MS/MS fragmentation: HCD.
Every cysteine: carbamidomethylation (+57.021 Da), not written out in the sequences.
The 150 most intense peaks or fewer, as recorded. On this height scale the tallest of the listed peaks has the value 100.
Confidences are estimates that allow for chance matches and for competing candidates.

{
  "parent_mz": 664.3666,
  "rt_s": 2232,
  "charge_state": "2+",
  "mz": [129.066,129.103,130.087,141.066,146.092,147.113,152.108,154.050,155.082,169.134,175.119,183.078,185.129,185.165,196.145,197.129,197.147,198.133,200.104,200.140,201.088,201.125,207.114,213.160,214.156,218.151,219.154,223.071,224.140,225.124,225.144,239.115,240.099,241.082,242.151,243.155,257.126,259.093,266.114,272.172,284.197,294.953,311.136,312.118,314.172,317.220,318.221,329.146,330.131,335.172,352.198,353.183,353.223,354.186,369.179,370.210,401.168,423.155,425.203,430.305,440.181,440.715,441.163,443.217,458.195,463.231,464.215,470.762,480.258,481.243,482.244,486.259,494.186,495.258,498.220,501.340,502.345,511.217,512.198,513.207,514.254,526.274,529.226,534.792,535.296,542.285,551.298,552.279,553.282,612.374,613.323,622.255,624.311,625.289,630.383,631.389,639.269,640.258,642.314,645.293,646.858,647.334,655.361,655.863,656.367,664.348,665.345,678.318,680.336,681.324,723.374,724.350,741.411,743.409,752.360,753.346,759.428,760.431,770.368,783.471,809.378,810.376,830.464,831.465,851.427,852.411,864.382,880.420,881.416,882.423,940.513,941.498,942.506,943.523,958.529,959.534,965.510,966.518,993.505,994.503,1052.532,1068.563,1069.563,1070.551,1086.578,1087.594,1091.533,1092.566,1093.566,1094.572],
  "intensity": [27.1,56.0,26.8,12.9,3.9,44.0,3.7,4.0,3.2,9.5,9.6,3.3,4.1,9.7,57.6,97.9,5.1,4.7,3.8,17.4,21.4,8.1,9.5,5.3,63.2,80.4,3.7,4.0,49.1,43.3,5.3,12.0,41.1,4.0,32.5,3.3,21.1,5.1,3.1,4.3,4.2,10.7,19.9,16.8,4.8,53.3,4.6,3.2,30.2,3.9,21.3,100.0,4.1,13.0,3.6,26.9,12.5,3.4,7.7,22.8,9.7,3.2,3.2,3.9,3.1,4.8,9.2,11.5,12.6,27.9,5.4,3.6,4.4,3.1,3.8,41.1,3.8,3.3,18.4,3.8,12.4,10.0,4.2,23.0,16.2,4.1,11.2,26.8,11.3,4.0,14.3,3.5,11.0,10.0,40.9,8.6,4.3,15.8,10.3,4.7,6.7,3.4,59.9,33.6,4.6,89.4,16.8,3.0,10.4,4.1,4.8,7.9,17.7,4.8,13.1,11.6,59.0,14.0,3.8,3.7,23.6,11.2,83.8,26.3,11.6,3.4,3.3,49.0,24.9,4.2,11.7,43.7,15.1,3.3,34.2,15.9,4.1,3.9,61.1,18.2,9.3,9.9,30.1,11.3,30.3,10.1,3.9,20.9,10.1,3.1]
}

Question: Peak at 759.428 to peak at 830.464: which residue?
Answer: gap=71.036; residue=alanine (A); residue mass=71.037

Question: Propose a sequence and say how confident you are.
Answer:
- QLQQAEEALVAK 0.99

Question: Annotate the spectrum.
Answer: b3-NH3 = 353.18; y8 = 830.46; y2 = 218.15; a2 = 214.16; b9-H2O = 993.51; parent-H2O++ = 655.36; y7 = 759.43; y1-H2O = 129.10; y3 = 317.22; b2-H2O = 224.14; b8-H2O = 880.42; y1 = 147.11; y9-NH3 = 941.50; b2-NH3 = 225.12; y5 = 501.34; y6 = 630.38; y9 = 958.53; parent-H2O++ isotope = 655.86; b2 = 242.15; y10 = 1086.58; internal AEE = 330.13; y10-NH3 = 1069.56; b4-NH3 = 481.24; b3 = 370.21; y1-NH3 = 130.09; b5-NH3 = 552.28; y8 isotope = 831.47; b8-H2O isotope = 881.42; b7-H2O = 809.38; y10-H2O++ = 534.79; y4 = 430.31; internal AE = 201.09; b3-H2O = 352.20; internal QQ = 257.13; b10-H2O = 1092.57; internal QAE-H2O = 311.14; b9-H2O isotope = 994.50; y7-H2O = 741.41; y2-H2O = 200.14; internal AEE-H2O = 312.12; y10-H2O++ isotope = 535.30; y9 isotope = 959.53; y9-NH3 isotope = 942.51; y7 isotope = 760.43; b3-NH3 isotope = 354.19; b4-H2O = 480.26; internal AEEA = 401.17; y9-H2O = 940.51; y9-H2O++ = 470.76; b5-NH3 isotope = 553.28; b7-H2O isotope = 810.38; b5-H2O = 551.30; b6-H2O = 680.34; b10-H2O isotope = 1093.57; y10-H2O = 1068.56; internal LV-CO = 185.17; y6 isotope = 631.39; y2-NH3 = 201.13; b4-NH3 isotope = 482.24; b2-H2O isotope = 225.14; internal LV = 213.16; internal EE = 259.09; internal EAL = 314.17; y3 isotope = 318.22; parent-H2O++ 2nd isotope = 656.37; internal ALV = 284.20; b8-H2O 2nd isotope = 882.42; internal AL = 185.13; b6-NH3 = 681.32; internal EE-H2O = 241.08; y6-H2O = 612.37; internal EEAL = 443.22; y5 isotope = 502.35; internal QA = 200.10; y2 isotope = 219.15; internal AE-H2O = 183.08; b2 isotope = 243.16; internal QAE = 329.15; b10-H2O 2nd isotope = 1094.57

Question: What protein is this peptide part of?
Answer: NF-kappa-B essential modulator (IKBKG, Q9Y6K9), residues 266 to 277.

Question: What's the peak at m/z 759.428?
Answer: Assignment for m/z 759.428: y7, i.e. the last 7 residues (EEALVAK), charge 1+.